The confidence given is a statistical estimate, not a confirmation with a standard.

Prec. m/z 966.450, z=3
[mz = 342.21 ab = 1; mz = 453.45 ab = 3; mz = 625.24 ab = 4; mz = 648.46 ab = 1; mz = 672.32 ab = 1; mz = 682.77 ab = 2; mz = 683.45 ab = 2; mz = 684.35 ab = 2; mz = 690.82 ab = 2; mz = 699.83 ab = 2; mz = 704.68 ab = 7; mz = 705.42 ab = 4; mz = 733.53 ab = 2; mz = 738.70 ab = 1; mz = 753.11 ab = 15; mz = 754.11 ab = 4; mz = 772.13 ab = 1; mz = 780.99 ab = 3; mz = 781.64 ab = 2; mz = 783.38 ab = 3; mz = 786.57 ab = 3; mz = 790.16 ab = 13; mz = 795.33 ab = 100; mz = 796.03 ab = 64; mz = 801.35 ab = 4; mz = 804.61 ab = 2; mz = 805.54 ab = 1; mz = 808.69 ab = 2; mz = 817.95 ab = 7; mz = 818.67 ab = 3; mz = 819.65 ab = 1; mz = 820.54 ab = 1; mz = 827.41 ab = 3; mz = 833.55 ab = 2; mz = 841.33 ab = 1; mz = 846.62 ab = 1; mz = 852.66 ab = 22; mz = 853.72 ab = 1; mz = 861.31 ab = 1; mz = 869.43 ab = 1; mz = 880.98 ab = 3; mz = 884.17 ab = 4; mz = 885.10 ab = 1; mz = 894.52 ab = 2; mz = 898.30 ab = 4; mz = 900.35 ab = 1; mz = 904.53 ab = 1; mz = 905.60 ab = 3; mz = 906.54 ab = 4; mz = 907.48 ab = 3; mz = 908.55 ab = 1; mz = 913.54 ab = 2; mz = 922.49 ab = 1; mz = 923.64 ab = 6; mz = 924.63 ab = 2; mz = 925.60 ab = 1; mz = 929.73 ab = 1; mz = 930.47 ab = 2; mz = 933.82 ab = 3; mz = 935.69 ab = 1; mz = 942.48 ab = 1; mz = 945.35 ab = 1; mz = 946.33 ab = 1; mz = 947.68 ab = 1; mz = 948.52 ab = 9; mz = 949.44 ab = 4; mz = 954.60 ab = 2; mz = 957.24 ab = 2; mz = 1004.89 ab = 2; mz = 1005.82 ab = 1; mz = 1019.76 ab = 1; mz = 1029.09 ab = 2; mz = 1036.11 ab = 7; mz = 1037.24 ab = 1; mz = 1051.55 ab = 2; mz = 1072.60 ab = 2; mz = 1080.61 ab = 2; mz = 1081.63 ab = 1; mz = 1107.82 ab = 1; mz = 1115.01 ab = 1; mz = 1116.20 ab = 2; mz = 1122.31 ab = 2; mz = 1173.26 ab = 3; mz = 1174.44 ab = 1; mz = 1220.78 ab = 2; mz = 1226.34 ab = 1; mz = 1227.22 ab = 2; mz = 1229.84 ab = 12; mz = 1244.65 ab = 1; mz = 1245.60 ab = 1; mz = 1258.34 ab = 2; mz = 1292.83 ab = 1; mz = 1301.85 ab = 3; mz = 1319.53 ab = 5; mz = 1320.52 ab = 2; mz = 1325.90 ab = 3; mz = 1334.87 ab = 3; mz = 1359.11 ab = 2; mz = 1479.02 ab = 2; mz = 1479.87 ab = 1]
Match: TQPPSASGTPGQRVTISC[Carbamidomethyl]SGSSSNIGSNY
Reliability: secure
Modified residues: carbamidomethylation on C18; Calculated monoisotopic mass: 2896.3257 Da; Share of listed intensity explained: 14%; Cleavages seen: 7 of 28
Labelled peaks: 780.99 -> b16-H2O(2+); 790.16 -> b16(2+); 827.41 -> b9; 833.55 -> b17(2+); 906.54 -> b10-H2O; 1036.11 -> y20(2+); 1173.26 -> b24(2+); 1220.78 -> b25-H2O(2+); 1229.84 -> b25(2+); 1301.85 -> b27(2+); 1319.53 -> y13; 1320.52 -> y13 isotope; 1334.87 -> y27(2+)

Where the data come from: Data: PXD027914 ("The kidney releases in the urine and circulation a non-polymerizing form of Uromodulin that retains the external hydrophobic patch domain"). The biological source of the sample is Homo sapiens. Sample details: method: Orbitrap Fusion Lumos, chymotrypsin digest, CID. The protein sample was treated with chymotrypsin for digestion. These are CID spectra. The fragment scans are low resolution (about ±0.5 m/z).